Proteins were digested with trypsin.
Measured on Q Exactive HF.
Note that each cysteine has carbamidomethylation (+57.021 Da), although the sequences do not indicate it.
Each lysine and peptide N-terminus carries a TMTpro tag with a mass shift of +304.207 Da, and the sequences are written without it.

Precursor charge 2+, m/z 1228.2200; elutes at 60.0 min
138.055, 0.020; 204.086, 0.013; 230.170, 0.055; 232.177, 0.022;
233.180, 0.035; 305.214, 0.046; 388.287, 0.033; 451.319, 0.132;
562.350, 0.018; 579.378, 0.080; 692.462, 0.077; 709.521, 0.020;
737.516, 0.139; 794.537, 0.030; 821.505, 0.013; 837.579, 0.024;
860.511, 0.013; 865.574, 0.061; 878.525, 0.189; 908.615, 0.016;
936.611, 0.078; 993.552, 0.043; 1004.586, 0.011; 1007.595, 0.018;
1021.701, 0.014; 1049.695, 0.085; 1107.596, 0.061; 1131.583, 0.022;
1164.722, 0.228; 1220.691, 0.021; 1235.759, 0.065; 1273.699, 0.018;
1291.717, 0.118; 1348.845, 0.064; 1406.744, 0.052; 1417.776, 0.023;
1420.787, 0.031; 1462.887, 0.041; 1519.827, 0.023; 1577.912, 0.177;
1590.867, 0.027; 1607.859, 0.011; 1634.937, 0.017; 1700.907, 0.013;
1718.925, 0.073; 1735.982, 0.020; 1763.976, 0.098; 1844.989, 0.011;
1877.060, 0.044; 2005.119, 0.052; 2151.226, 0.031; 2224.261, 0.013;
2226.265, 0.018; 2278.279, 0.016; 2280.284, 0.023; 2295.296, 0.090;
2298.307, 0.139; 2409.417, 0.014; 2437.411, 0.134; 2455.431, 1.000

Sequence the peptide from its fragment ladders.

The uncharged mass of the precursor at m/z 1228.2200 (2+) is 2454.425 Da.

Reading from the C-terminal end, the y series starts at water plus a proton (19.018):
y1 451.319: +432.301 = K(+304.21)
y2 579.378: +128.059 = Q
y3 692.462: +113.084 = L/I
y4 821.505: +129.043 = E
y5 878.525: +57.020 = G
y6 993.552: +115.027 = D
y7 1107.596: +114.044 = N
y9 1291.717: +184.121 = perhaps A + L/I (order unknown)
y10 1406.744: +115.027 = D
y11 1519.827: +113.083 = L/I
y12 1590.867: +71.040 = A
y? 1718.925: +128.058 = perhaps Q, or A + G (order unknown)
Remaining mass between the last y ion and MH+: 736.51 = K(+304.21) with the terminal +304.21

The b ladder begins at 1.007 (a proton) and is read from the N-terminus:
b1 737.516: +736.509 = K(+304.21) with the terminal +304.21
b2 794.537: +57.021 = G
b3 865.574: +71.037 = A
b4 936.611: +71.037 = A
b5 1049.695: +113.084 = L/I
b6 1164.722: +115.027 = D
b7 1235.759: +71.037 = A
b8 1348.845: +113.086 = L/I
b9 1462.887: +114.042 = N
b10 1577.912: +115.025 = D
b11 1634.937: +57.025 = G
b12 1763.976: +129.039 = E
b13 1877.060: +113.084 = L/I
b14 2005.119: +128.059 = Q
Last b ion to whole peptide (MH+, less water): 432.30 = K(+304.21)

The peptide comes out as KGAAIDALNDGELQK, calculated mass 2454.426 Da. Caveat: nothing in these steps tells L from I.

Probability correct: 0.99
Ions assigned: 305.214 intact tag, 451.319 y1, 562.350 y2-NH3, 579.378 y2, 692.462 y3, 709.521 a1, 737.516 b1, 794.537 b2, 821.505 y4, 837.579 a3, 860.511 y5-H2O, 865.574 b3, 878.525 y5, 908.615 a4, 936.611 b4, 993.552 y6, 1021.701 a5, 1049.695 b5, 1107.596 y7, 1164.722 b6, 1235.759 b7, 1273.699 y9-H2O, 1291.717 y9, 1348.845 b8, 1406.744 y10, 1462.887 b9, 1519.827 y11, 1577.912 b10, 1590.867 y12, 1634.937 b11, 1700.907 y14-H2O, 1718.925 y14, 1735.982 a12, 1763.976 b12, 1877.060 b13, 2005.119 b14, 2455.431 precursor